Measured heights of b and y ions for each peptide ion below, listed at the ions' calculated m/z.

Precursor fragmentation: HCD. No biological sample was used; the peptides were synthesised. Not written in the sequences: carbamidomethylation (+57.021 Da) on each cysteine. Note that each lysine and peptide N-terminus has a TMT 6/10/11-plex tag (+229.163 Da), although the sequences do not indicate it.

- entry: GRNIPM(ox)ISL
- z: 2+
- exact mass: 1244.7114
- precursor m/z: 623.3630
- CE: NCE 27
557.816(100) "b8++"
514.300(71) "b7++"
576.306(45) "y5"
670.420(40) "b4"
457.758(31) "b6++"
219.134(28) "y2"
335.714(10) "b4++"
332.218(9) "y3"
384.240(8) "b5++"
1027.592(8) "b7"
443.293(6) "b2"
557.336(6) "b3"
914.508(5) "b6"
132.102(4) "y1"
689.390(4) "y6"

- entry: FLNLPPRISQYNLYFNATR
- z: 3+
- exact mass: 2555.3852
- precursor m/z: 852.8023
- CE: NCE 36
604.366(100) "b3"
717.450(100) "b4"
175.119(99) "y1"
836.972(72) "b12++"
1090.584(69) "y18++"
920.479(66) "y15++"
893.514(49) "b13++"
377.239(42) "b1"
975.046(42) "b14++"
1034.042(37) "y17++"
490.323(33) "b2"
977.021(29) "y16++"
1161.569(29) "y9"
608.315(28) "y5"
1191.644(27) "b18++"
771.378(26) "y6"
534.332(25) "b7++"
884.462(25) "y7"
998.505(23) "y8"
1105.602(21) "b16++"
1048.580(18) "b15++"
698.419(17) "b10++"
779.951(13) "b11++"

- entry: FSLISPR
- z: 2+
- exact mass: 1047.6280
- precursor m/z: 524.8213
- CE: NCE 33
577.355(100) "b3"
690.439(75) "b4"
777.471(75) "b5"
175.119(50) "y1"
377.239(50) "b1"
672.404(50) "y6"
272.172(25) "y2"
464.271(25) "b2"

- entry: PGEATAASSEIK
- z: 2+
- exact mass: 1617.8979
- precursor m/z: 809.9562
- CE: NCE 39
376.276(100) "y1"
513.287(78) "b3"
489.360(51) "y2"
756.409(37) "b6"
584.324(36) "b4"
685.372(35) "b5"
827.446(32) "b7"
792.466(28) "y5"
1130.553(28) "b10"
863.504(24) "y6"
705.434(22) "y4"
384.244(20) "b2"
934.541(20) "y7"
1035.588(18) "y8"
914.478(16) "b8"
1106.625(13) "y9"
618.402(11) "y3"
1243.637(11) "b11"
1001.510(8) "b9"
1292.690(5) "y11"
1235.668(4) "y10"
327.223(2) "b1"

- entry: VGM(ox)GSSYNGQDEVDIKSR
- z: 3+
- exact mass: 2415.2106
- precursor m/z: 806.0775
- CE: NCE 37
366.750(100) "y4++"
538.319(77) "y7++"
329.239(34) "b1"
732.493(28) "y4"
473.798(22) "y6++"
175.119(20) "y1"
847.520(18) "y5"
386.260(17) "b2"
688.373(15) "y10++"
764.381(13) "b6"
870.442(13) "y13++"
262.151(11) "y2"
424.264(11) "y5++"
942.468(11) "y15++"
946.588(10) "y6"
1075.631(10) "y7"
619.409(9) "y3"
1190.658(9) "y8"
595.833(8) "y8++"
745.394(8) "y11++"
826.926(8) "y12++"
310.208(7) "y3++"
533.295(7) "b3"
677.349(6) "b5"
927.444(6) "b7"
590.317(5) "b4"
913.958(5) "y14++"
1041.487(4) "b8"
1375.738(4) "y10"
1489.781(3) "y11"

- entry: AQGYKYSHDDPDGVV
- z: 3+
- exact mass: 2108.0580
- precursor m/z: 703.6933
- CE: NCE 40
628.856(100) "b7++"
812.396(98) "y12++"
503.808(69) "b5++"
585.340(62) "b6++"
754.899(44) "b9++"
697.385(16) "b8++"
301.207(15) "b1"
429.266(13) "b2"
486.287(13) "b3"
649.351(11) "b4"
918.452(10) "b12++"
118.086(7) "y1"
946.963(7) "b13++"
217.155(5) "y2"
860.938(2) "b11++"
1006.609(2) "b5"
1256.704(2) "b7"